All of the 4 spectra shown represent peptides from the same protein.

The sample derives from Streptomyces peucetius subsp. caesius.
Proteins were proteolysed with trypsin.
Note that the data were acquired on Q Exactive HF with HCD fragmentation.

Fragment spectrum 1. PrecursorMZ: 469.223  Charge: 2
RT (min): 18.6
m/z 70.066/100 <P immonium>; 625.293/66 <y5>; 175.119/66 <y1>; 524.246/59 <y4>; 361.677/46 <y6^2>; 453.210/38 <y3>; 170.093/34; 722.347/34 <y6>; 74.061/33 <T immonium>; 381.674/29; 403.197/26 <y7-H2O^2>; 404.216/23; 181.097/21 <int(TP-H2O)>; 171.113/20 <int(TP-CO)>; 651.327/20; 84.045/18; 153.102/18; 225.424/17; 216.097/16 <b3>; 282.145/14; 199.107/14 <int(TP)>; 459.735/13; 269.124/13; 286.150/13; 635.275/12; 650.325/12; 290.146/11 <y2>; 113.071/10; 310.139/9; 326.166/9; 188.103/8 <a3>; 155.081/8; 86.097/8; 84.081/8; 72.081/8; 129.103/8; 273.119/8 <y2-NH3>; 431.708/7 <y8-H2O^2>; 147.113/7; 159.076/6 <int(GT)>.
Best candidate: GGTPTAYDR (prob. 99%)

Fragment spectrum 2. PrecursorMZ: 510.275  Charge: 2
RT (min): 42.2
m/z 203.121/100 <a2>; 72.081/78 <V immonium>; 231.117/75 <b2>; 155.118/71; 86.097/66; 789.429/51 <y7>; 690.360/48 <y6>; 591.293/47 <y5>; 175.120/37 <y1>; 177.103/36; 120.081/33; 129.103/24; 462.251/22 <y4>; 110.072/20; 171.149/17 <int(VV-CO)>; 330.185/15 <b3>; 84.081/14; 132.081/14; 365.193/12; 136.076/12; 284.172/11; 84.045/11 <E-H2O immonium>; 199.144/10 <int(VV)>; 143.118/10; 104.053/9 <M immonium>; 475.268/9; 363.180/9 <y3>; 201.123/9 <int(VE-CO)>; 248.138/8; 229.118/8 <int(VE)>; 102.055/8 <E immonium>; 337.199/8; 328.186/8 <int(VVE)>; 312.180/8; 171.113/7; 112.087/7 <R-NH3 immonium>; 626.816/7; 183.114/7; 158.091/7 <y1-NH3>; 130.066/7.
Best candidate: VMVVEVMGR (prob. 99%)

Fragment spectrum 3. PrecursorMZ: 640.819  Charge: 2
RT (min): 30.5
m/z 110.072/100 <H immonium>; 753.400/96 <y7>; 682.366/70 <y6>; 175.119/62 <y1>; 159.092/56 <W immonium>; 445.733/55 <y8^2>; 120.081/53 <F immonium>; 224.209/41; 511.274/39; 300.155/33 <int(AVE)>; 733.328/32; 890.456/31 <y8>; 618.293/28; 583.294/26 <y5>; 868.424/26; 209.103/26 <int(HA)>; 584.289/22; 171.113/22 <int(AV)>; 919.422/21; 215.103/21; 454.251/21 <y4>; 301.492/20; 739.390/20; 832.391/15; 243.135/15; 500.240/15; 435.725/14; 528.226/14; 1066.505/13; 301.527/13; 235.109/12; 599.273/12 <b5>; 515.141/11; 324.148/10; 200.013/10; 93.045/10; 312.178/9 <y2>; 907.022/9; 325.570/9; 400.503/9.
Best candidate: FGWHAVEAAHR (prob. 99%)

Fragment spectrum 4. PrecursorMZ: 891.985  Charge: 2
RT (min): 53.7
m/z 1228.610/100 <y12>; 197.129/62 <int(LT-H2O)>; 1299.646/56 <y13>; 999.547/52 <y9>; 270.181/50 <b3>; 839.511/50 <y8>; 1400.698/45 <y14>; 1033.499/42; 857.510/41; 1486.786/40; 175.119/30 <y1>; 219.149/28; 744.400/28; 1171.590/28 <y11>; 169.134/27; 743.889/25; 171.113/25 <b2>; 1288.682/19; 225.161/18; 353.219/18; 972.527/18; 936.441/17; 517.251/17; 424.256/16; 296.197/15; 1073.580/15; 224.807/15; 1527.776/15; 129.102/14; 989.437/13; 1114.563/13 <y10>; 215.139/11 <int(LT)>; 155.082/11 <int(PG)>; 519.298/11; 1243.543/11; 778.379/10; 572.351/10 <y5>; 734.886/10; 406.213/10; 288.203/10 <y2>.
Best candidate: IGVLTAGGDC(+57.02)PGLNAVIR (prob. 99%)

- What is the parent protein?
  ATP-dependent 6-phosphofructokinase (pfkA, A0ABY6IBV3).

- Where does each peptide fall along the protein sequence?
  IGVLTAGGDCPGLNAVIR (3-20), VMVVEVMGR (163-171), GGTPTAYDR (276-284), FGWHAVEAAHR (290-300).

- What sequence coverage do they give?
  Of the 341 residues in the protein, the peptides cover 47, or 14%.